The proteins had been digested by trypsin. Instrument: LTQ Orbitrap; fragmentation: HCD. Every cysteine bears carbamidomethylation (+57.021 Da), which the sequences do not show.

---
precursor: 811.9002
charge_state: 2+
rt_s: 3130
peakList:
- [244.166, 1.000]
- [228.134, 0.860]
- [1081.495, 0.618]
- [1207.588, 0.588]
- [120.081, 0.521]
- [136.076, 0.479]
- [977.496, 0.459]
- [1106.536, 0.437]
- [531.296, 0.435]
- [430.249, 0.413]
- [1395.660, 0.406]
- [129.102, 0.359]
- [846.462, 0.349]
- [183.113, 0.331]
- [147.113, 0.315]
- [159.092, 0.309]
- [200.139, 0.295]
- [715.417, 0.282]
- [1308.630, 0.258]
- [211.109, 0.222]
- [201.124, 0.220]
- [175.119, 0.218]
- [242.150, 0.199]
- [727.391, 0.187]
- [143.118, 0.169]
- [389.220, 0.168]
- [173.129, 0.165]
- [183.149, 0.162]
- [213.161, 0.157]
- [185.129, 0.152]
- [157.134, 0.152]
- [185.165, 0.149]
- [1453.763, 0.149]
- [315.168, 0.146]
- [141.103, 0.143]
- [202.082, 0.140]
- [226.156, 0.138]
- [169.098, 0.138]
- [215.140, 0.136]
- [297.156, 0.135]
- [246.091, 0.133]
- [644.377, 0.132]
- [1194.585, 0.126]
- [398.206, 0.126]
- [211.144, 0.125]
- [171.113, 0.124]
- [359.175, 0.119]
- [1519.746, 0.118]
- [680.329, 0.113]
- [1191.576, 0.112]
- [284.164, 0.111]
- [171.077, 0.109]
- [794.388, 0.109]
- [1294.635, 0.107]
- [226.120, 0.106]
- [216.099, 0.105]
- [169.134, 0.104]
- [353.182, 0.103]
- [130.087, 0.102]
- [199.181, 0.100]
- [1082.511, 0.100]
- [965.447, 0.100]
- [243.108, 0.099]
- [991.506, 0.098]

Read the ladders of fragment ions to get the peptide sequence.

With m/z 811.9002 and charge 2+, the precursor has a neutral mass of 1621.786 Da.

y series (read from the C-terminus; start 19.018, water plus a proton):
y1 147.113: +128.095 = K
y2 244.166: +97.053 = P
y3 430.249: +186.083 = W
y4 531.296: +101.047 = T
y5 644.377: +113.081 = L/I
y6 715.417: +71.040 = A
y7 846.462: +131.045 = M
y8 977.496: +131.034 = M
y9 1106.536: +129.040 = E
y10 1207.588: +101.052 = T
y11 1308.630: +101.042 = T
y12 1395.660: +87.030 = S
Subtracting the last y ion from MH+: 227.13 = tentatively A + R, or L/I + N, or Q + V, order unknown

With a proton (1.007) as the starting point, the b ladder from the N-terminus reads:
b2 228.134: +227.127 = tentatively A + R, or L/I + N, or Q + V, order unknown
b3 315.168: +87.034 = S

These singly charged ions give only part of the sequence: <gap 227.127>STTEMMALTWPK. L stands for leucine or isoleucine, which have the same mass.

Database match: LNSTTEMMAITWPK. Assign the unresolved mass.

The gap of 227.127 is LN, calculated 227.127.
Peptide mass: 1621.784 Da (calculated).

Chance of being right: 0.99
Matched peaks:
129.102 y1-H2O
130.087 y1-NH3
147.113 y1
157.134 int. AI-CO
159.092 imm. W
185.129 int. AI
200.139 a2
202.082 int. NS
211.109 b2-NH3
215.140 int. IT
226.156 y2-H2O
228.134 b2
244.166 y2
297.156 b3-H2O
315.168 b3
398.206 b4-H2O
430.249 y3
531.296 y4
644.377 y5
715.417 y6
846.462 y7
977.496 y8
1106.536 y9
1207.588 y10
1308.630 y11
1395.660 y12